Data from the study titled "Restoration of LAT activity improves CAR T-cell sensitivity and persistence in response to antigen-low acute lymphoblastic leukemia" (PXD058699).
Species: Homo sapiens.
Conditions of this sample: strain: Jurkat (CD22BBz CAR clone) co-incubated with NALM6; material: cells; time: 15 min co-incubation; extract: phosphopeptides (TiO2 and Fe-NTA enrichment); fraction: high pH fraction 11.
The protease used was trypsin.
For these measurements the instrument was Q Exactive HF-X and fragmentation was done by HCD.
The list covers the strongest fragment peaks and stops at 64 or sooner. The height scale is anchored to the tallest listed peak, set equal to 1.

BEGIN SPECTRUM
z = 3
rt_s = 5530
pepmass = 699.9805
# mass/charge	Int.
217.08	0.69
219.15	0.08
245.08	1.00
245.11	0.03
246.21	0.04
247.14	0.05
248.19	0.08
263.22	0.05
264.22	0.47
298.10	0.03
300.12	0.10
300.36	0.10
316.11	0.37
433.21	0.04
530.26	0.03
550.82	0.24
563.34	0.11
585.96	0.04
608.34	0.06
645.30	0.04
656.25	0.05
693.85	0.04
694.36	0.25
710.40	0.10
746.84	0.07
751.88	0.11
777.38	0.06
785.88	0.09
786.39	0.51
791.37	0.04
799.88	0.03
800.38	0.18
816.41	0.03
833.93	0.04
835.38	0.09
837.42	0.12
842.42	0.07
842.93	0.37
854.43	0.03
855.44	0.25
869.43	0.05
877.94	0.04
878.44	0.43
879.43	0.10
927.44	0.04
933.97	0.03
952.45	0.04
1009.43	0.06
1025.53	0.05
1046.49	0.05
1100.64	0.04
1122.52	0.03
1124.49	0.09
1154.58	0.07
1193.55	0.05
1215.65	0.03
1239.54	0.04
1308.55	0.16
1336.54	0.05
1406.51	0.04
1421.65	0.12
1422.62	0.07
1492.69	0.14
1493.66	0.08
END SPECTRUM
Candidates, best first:
- DEALS[Phospho]DGDDLR[Label:13C(6)]DFPSDLK[Label:2H(4)] - 0.99
Modifications: phosphorylation on S5, a heavy SILAC label on R11 and a SILAC label on K18
Molecular formula: C78[13C]6H127[2H]4N22O38P
Calculated monoisotopic mass: 2096.9185 Da
Matched intensity: 63%
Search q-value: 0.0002
Protein match: DNA repair protein complementing XP-C cells (XPC, Q01831)
Residues: 90-107
Neutral mass: 2096.920 Da
Identified fragments:
245.08 b2
217.08 a2
786.39 y14-H3PO4++
264.22 y2
878.44 y16-H3PO4++
842.93 y15-H3PO4++
316.11 b3
694.36 y12++
550.82 y9++
563.34 y5
751.88 y13++
710.40 y6
300.12 PSD internal
835.38 y14++
608.34 y10++
1100.64 y9
246.21 y2-H2O
927.44 y16++
298.10 b3-H2O